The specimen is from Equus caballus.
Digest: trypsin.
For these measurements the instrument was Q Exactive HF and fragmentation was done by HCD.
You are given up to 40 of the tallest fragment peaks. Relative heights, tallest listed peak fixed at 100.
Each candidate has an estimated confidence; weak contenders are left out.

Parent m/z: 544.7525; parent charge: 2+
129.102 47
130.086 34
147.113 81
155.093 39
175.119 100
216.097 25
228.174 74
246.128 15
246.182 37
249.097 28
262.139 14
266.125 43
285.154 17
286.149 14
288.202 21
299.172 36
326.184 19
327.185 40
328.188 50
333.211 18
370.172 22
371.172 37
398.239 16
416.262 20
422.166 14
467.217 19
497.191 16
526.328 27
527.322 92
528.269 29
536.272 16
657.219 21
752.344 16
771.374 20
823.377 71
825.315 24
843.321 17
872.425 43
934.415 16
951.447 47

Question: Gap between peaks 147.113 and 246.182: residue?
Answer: The residue matching the gap of 99.069 is valine (V), residue mass 99.068.

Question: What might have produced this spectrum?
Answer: HQAC(+57.02)C(+57.02)VSVK, probability 99%

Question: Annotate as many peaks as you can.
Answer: 147.11 is y1, 823.38 is y7, 129.10 is y1-H2O, 951.45 is y8, 266.13 is b2, 246.18 is y2, 130.09 is y1-NH3, 249.10 is b4++, 825.32 is b7-H2O, 657.22 is b5, 467.22 is y8-H2O++, 333.21 is y3, 843.32 is b7, 752.34 is y6, 934.42 is y8-NH3, 497.19 is b4, 422.17 is b7++

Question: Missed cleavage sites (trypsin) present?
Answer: Missed sites: 0.

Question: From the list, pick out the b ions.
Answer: b2, b4, b5 and b7.

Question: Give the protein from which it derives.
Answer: Beta-defensin (A0A3Q2HBB8), residues 68 to 76.